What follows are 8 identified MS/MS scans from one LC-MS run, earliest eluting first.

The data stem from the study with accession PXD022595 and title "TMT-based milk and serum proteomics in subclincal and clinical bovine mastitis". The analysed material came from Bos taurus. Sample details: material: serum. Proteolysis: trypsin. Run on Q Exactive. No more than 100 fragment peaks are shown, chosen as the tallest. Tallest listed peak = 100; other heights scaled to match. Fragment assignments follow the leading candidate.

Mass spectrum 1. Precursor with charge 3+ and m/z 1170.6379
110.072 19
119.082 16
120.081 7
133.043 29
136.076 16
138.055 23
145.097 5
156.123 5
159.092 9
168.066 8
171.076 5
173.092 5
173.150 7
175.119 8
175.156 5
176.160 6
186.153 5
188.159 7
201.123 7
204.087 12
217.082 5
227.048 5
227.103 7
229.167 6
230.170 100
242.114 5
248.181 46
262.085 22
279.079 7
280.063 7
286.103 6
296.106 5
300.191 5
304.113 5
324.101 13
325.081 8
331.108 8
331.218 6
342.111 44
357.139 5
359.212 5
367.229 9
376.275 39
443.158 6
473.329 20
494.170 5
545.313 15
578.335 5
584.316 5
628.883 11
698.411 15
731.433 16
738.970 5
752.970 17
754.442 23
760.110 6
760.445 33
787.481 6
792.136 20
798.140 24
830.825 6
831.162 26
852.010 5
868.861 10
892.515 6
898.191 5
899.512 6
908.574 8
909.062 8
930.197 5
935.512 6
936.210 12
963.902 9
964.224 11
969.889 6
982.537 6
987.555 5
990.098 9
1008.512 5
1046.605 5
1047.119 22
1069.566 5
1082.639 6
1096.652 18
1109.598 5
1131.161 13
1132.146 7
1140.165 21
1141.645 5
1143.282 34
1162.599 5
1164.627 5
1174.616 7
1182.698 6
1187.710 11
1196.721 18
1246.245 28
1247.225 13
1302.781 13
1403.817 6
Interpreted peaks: 342.111 (y2), 443.158 (y3), 331.218 (b1), 545.313 (b3), 752.970 (b8(2+)), 852.010 (b10(2+)), 908.574 (b11(2+)), 990.098 (b12(2+)), 1047.119 (b13(2+)), 1096.652 (b14(2+)), 1140.165 (b15(2+)), 1196.721 (b16(2+)), 1246.245 (b17(2+)), 1302.781 (b18(2+)), 1403.817 (b20(2+)), 324.101 (y2-H2O), 1131.161 (b15-H2O(2+)), 1187.710 (b16-H2O(2+)), 286.103 (int(SDT-H2O)), 300.191 (int(VSL)), 304.113 (int(SDT)), 133.043 (imm C(cam)), 136.076 (imm Y), 230.170 (tag ion)
Top candidate: [+229.1629]-TVDK[+229.1629]STGK[+229.1629]PTLYNVSLVLSDTASTC[+57.0215]Y via the M+2 peak
How sure: 99%
Also possible: nothing close

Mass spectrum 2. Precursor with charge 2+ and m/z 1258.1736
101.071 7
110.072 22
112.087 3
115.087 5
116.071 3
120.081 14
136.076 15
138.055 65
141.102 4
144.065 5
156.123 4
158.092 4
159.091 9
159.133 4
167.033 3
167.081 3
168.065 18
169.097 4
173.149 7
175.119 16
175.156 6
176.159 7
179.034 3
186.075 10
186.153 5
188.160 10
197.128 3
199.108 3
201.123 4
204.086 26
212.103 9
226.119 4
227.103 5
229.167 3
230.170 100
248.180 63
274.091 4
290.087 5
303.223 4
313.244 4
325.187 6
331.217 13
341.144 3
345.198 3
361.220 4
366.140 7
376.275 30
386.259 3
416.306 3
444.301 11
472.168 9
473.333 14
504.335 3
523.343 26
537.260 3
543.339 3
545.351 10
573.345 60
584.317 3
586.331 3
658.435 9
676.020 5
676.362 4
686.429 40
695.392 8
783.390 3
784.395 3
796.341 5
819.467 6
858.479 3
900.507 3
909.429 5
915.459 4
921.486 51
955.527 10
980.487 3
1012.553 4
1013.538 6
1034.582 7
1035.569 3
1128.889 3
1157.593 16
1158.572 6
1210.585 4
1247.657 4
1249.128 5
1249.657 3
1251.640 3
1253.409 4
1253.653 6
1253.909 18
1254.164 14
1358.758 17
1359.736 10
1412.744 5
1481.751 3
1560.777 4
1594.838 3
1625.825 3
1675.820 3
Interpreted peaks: 376.275 (y1), 523.343 (y2), 695.392 (y4), 921.486 (y6), 1034.582 (y7), 1358.758 (y10), 1675.820 (y13), 915.459 (y15(2+)), 331.217 (b1), 444.301 (b2), 573.345 (b3), 686.429 (b4), 955.527 (b7), 1157.593 (b9), 1481.751 (b12), 1594.838 (b13), 303.223 (a1), 416.306 (a2), 545.351 (a3), 658.435 (a4), 1249.657 (precursor-NH3(2+)), 325.187 (int(PNI)), 472.168 (int(PGN[+0.9840]SD)), 120.081 (imm F), 230.170 (tag ion)
Top candidate: [+229.1629]-TLEIPGN[+0.9840]SDPNIIPEGDFK[+229.1629]
How sure: 95%
Also possible: nothing close

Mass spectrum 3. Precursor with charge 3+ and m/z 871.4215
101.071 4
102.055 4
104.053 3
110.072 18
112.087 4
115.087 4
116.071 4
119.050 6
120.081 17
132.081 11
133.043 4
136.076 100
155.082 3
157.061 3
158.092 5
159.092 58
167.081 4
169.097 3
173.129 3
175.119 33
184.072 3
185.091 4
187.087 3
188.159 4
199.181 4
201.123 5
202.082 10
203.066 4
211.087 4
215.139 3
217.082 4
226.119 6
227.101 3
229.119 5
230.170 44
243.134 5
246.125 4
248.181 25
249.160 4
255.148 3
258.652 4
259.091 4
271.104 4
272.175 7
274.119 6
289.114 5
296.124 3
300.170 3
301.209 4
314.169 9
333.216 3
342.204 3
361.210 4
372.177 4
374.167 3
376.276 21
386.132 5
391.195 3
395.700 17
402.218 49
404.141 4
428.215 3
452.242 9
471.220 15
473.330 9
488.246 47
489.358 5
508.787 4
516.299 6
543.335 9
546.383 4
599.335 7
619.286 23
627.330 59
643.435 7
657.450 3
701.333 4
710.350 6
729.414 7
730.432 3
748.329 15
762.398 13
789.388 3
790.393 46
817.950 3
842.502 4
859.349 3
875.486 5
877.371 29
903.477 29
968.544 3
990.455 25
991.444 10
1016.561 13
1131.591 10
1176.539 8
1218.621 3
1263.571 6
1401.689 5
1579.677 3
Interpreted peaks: 175.119 (y1), 391.195 (y3), 488.246 (y4), 619.286 (y5), 748.329 (y6), 877.371 (y7), 990.455 (y8), 402.218 (b2), 627.330 (b4), 790.393 (b5), 903.477 (b6), 1016.561 (b7), 1131.591 (b8), 1218.621 (b9), 158.092 (y1-NH3), 374.167 (y3-NH3), 471.220 (y4-NH3), 1401.689 (b11-H2O), 599.335 (a4), 762.398 (a5), 875.486 (a6), 167.081 (int(PS-H2O)), 184.072 (int(SN-H2O)), 185.091 (int(PS)), 201.123 (int(LD-CO)), 202.082 (int(SN)), 203.066 (int(DS)), 215.139 (int(IE-CO)), 217.082 (int(SE)), 226.119 (int(PQ)), 229.119 (int(LD)), 243.134 (int(IE)), 259.091 (int(EE)), 271.104 (int(SNS-H2O)), 289.114 (int(SNS)), 342.204 (int(LLD)), 372.177 (int(IEE)), 404.141 (int(DSNS)), 101.071 (imm Q), 102.055 (imm E), 104.053 (imm M), 112.087 (imm R-NH3), 136.076 (imm Y), 159.092 (imm W), 230.170 (tag ion)
Top candidate: [+229.1629]-GDPQYLLDSNSW[+15.9949]IEEMPSER via the M+1 peak
How sure: 90%
Also possible: nothing close

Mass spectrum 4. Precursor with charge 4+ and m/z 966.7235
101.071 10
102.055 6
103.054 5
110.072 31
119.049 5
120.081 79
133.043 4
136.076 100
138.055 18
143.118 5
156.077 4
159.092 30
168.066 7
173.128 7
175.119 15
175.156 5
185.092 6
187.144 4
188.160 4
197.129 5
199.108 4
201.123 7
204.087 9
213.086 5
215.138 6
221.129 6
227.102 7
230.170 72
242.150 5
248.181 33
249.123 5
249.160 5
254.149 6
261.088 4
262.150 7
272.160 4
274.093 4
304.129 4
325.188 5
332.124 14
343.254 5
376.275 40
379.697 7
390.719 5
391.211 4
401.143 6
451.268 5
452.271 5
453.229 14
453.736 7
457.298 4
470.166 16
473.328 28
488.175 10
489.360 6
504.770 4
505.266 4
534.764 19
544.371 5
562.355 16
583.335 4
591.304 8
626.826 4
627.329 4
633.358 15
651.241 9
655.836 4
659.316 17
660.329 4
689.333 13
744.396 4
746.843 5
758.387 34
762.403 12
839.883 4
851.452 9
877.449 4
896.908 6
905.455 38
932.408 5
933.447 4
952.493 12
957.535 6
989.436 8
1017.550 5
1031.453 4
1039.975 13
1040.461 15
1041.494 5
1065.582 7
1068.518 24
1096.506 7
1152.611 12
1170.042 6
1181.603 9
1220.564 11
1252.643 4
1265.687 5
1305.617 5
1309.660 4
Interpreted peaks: 376.275 (y1), 633.358 (y3), 762.403 (y4), 689.333 (y9(2+)), 746.843 (y10(2+)), 839.883 (y12(2+)), 896.908 (y13(2+)), 989.436 (y15(2+)), 1096.506 (y17(2+)), 1170.042 (y18(2+)), 1220.564 (y19(2+)), 1305.617 (y21(2+)), 659.316 (b4), 758.387 (b5), 905.455 (b6), 1068.518 (b7), 1181.603 (b8), 1252.643 (b9), 1309.660 (b10), 744.396 (y4-H2O), 1031.453 (y16-NH3(2+)), 187.144 (int(LT-CO)), 197.129 (int(LT-H2O)), 199.108 (int(EP-CO)), 215.138 (int(LT)), 221.129 (int(TF-CO)), 227.102 (int(EP)), 242.150 (int(LAG)), 249.123 (int(TF)), 254.149 (int(GLT-H2O)), 272.160 (int(GLT)), 102.055 (imm E), 120.081 (imm F), 133.043 (imm C(cam)), 136.076 (imm Y), 230.170 (tag ion)
Top candidate: [+229.1629]-DNAEVFYLAGLTFLTNANADDTRENDEPC[+57.0215]K[+229.1629] via the M+2 peak
How sure: 98%
Also possible: nothing close

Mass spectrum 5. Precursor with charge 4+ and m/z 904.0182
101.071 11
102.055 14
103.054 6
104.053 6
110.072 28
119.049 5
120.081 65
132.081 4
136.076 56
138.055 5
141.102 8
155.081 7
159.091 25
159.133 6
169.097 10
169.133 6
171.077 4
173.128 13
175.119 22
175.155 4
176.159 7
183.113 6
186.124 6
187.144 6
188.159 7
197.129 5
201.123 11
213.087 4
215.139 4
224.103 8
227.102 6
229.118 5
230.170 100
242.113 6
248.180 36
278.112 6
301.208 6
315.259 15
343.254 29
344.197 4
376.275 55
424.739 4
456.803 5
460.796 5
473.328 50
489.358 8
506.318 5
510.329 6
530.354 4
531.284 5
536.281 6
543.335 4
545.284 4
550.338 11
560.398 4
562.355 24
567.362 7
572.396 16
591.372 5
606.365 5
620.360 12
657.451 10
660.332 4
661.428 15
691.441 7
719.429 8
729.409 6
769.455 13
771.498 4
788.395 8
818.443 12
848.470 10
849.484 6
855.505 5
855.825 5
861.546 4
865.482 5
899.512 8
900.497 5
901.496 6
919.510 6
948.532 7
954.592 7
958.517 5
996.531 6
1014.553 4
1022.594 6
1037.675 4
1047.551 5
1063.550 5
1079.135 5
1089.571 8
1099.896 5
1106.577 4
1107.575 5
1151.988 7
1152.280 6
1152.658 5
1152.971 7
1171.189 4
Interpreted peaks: 175.119 (y1), 567.362 (y5), 769.455 (y7), 1047.551 (y9), 1022.594 (y16(2+)), 1079.135 (y17(2+)), 1171.189 (y19(2+)), 343.254 (b1), 506.318 (b2), 620.360 (b3), 719.429 (b4), 848.470 (b5), 919.510 (b6), 1107.575 (b8), 855.505 (b19(3+)), 550.338 (y5-NH3), 865.482 (y13-NH3(2+)), 901.496 (b6-H2O), 1089.571 (b8-H2O), 315.259 (a1), 102.055 (imm E), 136.076 (imm Y), 230.170 (tag ion)
Top candidate: [+229.1629]-LYNVEATSYALLALLARK[+229.1629]DYDTTPPVVR via the M+2 peak
How sure: 99%
Also possible: nothing close

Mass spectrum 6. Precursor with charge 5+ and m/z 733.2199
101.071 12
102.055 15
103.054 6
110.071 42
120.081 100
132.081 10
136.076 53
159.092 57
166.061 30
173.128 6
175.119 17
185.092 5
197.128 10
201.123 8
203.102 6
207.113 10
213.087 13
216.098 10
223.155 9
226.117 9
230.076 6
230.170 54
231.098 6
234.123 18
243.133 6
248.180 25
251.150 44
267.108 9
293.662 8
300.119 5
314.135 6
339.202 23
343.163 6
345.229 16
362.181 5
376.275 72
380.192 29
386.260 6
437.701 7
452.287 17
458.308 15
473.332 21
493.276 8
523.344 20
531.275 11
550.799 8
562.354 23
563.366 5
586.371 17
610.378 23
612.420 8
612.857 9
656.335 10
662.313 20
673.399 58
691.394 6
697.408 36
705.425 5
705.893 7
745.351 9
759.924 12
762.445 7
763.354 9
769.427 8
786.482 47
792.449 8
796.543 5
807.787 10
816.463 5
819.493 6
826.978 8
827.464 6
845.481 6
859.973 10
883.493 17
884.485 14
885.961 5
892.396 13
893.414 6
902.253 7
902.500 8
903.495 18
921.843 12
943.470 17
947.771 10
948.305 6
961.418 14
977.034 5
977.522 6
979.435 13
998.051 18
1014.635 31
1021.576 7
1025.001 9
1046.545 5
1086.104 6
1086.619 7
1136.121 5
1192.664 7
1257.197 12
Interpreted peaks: 175.119 (y1), 345.229 (y3), 458.308 (y4), 586.371 (y5), 673.399 (y6), 786.482 (y7), 251.150 (b2), 380.192 (b3), 493.276 (b4), 656.335 (b5), 769.427 (b6), 807.787 (b16(3+)), 845.481 (b17(3+)), 883.493 (b18(3+)), 921.843 (b19(3+)), 612.857 (y11-NH3(2+)), 362.181 (b3-H2O), 223.155 (a2), 343.163 (int(LND)), 101.071 (imm Q), 102.055 (imm E), 110.071 (imm H), 120.081 (imm F), 136.076 (imm Y), 230.170 (tag ion)
Top candidate: IHELYLPK[+229.1629]FSIK[+229.1629]SNYELNDILSQLGIR
How sure: 99%
Also possible: nothing close

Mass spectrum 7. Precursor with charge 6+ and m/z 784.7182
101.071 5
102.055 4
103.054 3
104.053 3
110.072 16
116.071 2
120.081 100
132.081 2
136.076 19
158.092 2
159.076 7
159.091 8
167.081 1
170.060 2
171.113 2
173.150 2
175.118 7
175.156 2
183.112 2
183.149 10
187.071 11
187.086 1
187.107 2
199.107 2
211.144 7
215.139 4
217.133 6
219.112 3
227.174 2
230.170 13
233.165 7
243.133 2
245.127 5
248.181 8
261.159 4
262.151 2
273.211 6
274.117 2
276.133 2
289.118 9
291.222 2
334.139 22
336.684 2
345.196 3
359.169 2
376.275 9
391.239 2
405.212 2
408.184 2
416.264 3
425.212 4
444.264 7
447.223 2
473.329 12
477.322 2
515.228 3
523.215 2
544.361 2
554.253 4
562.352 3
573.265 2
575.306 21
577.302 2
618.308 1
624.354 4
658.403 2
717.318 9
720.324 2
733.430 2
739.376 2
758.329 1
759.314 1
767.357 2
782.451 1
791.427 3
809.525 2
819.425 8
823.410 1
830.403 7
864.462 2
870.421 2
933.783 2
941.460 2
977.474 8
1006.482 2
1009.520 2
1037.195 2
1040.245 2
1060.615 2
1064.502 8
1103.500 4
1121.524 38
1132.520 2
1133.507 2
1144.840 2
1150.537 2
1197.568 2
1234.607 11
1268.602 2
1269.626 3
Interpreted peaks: 175.118 (y1), 416.264 (y3), 624.354 (y5), 739.376 (y6), 870.421 (y7), 941.460 (y8), 1197.568 (y10), 1268.602 (y11), 767.357 (y13(2+)), 1150.537 (y19(2+)), 345.196 (b1), 444.264 (b2), 575.306 (b3), 819.425 (b5), 158.092 (y1-NH3), 1006.482 (b15-NH3(2+)), 791.427 (a5), 359.169 (int(PFN)), 523.215 (int(PFYD)), 101.071 (imm Q), 102.055 (imm E), 104.053 (imm M), 110.072 (imm H), 120.081 (imm F), 136.076 (imm Y), 230.170 (tag ion)
Top candidate: [+229.1629]-N[+0.9840]VMPFPLLEPFNFHDVFQPFYDMIHQAQQAMDAHLQR via the M+1 peak
How sure: 90%
Also possible: nothing close

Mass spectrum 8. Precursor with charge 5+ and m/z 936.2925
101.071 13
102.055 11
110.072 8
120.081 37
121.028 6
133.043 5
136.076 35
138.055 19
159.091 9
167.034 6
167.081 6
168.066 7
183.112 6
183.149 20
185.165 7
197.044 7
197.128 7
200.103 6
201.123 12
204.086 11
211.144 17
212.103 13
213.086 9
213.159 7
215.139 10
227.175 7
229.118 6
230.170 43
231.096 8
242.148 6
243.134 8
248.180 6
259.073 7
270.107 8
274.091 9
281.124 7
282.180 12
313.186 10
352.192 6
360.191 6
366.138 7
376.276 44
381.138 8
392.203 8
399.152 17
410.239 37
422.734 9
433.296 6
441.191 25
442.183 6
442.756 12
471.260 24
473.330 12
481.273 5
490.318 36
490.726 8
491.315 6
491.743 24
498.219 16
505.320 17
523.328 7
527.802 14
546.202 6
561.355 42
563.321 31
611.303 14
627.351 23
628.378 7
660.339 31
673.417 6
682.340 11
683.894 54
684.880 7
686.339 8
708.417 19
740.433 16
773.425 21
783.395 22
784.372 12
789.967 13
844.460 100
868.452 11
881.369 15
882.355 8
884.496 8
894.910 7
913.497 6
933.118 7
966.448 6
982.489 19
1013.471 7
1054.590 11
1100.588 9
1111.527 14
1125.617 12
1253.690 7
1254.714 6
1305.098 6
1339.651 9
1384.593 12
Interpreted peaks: 376.276 (y1), 490.318 (y2), 561.355 (y3), 708.417 (y4), 868.452 (y5), 982.489 (y6), 491.743 (y6(2+)), 1111.527 (y7), 1339.651 (y9), 660.339 (b4), 773.425 (b5), 844.460 (b6), 1054.590 (b8), 1125.617 (b9), 1253.690 (b10), 270.107 (int(PN[+0.9840]G)), 282.180 (int(IAP)), 313.186 (int(IAQ)), 399.152 (int(PN[+0.9840]GE)), 410.239 (int(PIAQ)), 498.219 (int(PN[+0.9840]GEV)), 611.303 (int(PN[+0.9840]GEVI)), 101.071 (imm Q), 102.055 (imm E), 120.081 (imm F), 133.043 (imm C(cam)), 136.076 (imm Y), 230.170 (tag ion)
Top candidate: [+229.1629]-VESDIAPIAQLLVYTILPN[+0.9840]GEVIADTEELDIENC[+57.0215]FANK[+229.1629] via the M+1 peak
How sure: 85%
Also possible: [+229.1629]-VESDIAPIAQLLVYTILPNGEVIADTEELDIENC[+57.0215]FANK[+229.1629] via the M+2 peak (prob. 5%)
Either deamidation, or the instrument picked a heavier isotope.